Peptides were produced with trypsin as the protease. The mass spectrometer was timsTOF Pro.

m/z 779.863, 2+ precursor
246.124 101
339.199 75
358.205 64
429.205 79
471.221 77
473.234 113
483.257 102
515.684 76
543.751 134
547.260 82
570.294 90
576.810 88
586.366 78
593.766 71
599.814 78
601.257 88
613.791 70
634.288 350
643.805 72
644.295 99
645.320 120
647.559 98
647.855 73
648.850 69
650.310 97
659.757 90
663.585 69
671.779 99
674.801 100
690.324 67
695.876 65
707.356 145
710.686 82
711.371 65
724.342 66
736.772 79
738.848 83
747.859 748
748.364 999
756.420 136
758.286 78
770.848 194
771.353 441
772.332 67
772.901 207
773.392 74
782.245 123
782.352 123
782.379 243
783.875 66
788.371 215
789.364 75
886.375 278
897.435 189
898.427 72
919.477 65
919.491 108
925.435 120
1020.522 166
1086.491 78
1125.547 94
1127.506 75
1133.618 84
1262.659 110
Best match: PLFDSLDHSPQM[Oxidation]R - 98%
Mods: oxidation on M12
Formula: C67H103N19O22S
Matched intensity: 51%
Bonds covered: 7 of 12
Cleavage: one end was not made by the enzyme
Assignments:
246.124 101 ?
339.199 75 ?
358.205 64 b3
429.205 79 ?
471.221 77 ?
473.234 113 b4
483.257 102 ?
515.684 76 ?
543.751 134 y9^2+
547.260 82 y4
570.294 90 y5-64
576.810 88 ?
586.366 78 ?
593.766 71 ?
599.814 78 ?
601.257 88 y10^2+
613.791 70 ?
634.288 350 y5
643.805 72 ?
644.295 99 ?
645.320 120 ?
647.559 98 ?
647.855 73 ?
648.850 69 ?
650.310 97 ?
659.757 90 ?
663.585 69 ?
671.779 99 ?
674.801 100 y11^2+
690.324 67 ?
695.876 65 ?
707.356 145 y6-64
710.686 82 ?
711.371 65 ?
724.342 66 ?
736.772 79 ?
738.848 83 ?
747.859 748 prec-64^2+
748.364 999 prec-64^2+ iso1
756.420 136 ?
758.286 78 ?
770.848 194 prec-18^2+
771.353 441 y6
772.332 67 ?
772.901 207 ?
773.392 74 ?
782.245 123 ?
782.352 123 ?
782.379 243 ?
783.875 66 ?
788.371 215 b7
789.364 75 ?
886.375 278 y7
897.435 189 a8
898.427 72 ?
919.477 65 ?
919.491 108 ?
925.435 120 b8
1020.522 166 ?
1086.491 78 y9
1125.547 94 ?
1127.506 75 ?
1133.618 84 ?
1262.659 110 ?